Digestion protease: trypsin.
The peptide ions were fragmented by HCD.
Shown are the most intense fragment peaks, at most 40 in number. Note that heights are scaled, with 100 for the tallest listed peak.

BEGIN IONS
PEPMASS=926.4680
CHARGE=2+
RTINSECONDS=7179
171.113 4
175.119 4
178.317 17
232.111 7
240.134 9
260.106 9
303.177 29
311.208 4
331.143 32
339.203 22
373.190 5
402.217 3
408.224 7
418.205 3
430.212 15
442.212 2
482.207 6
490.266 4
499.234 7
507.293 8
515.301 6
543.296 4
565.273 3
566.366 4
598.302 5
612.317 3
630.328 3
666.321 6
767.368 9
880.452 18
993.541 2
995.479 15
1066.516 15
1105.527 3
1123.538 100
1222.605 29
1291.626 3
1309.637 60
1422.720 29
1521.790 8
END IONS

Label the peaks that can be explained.
175.119 (y1 +R); 303.177 (y3 +GA); 418.205 (y4 +D); 565.273 (y5 +F); 666.321 (y6 +T); 767.368 (y7 +T); 880.452 (y8 +L); 995.479 (y9 +N(+0.98)); 1066.516 (y10 +A); 1123.538 (y11 +G); 1222.605 (y12 +V); 1309.637 (y13 +S); 1422.720 (y14 +L); 1521.790 (y15 +V); 171.113 (b2 +GL); 331.143 (b3 +C(+57.02)); 430.212 (b4 +V); 543.296 (b5 +L); 630.328 (b6 +S); 1105.527 (y11-H2O); 1291.626 (y13-H2O); 612.317 (b6-H2O); 402.217 (a4); 515.301 (a5); 232.111 (int(C(+57.02)V-CO)); 260.106 (int(C(+57.02)V)); 373.190 (int(LC(+57.02)V))

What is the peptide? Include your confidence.
GLC(+57.02)VLSVGAN(+0.98)LTTFDGAR (confidence 99%)

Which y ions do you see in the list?
y1, y3, y4, y5, y6, y7, y8, y9, y10, y11, y12, y13, y14 and y15.

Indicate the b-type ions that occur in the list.
b2, b3, b4, b5 and b6.

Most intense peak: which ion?
m/z 1123.538 is assigned as y11, that is, the last 11 residues (GANLTTFDGAR), charge 1+.

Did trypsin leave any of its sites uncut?
There are none.